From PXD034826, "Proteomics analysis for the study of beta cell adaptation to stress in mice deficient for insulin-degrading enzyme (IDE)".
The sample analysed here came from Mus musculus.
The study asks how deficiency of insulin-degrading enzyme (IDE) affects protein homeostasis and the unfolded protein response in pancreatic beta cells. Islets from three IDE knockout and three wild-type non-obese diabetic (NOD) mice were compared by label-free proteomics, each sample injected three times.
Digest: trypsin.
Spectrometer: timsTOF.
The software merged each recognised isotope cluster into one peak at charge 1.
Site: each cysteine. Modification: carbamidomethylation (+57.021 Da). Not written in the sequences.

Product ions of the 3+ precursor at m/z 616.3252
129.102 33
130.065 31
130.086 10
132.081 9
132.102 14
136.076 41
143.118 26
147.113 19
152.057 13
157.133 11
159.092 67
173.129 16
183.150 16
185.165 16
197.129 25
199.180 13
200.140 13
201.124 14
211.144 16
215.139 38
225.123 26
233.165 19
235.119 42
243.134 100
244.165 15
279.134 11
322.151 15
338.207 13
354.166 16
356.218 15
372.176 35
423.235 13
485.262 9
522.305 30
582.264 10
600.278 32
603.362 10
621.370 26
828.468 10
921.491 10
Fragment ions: imm W at 159.092; imm Y at 136.076; y5 at 600.278; b5 at 522.305; b6 at 621.370; internal-PHS at 322.151; b4 at 423.235; y2 at 279.134; b6-18 at 603.362; y5-18 at 582.264; b9 at 921.491
Best hit: HTIAVVWGGVNIPHSPY
Probability correct: 0.90
Modified residues: none | Molecular formula: C87H127N23O22 | Calculated monoisotopic mass: 1845.9526 Da | From protein: Filamin-B (Flnb, Q80X90) | Position in protein: 716-732 | Measured neutral mass: 1845.954 Da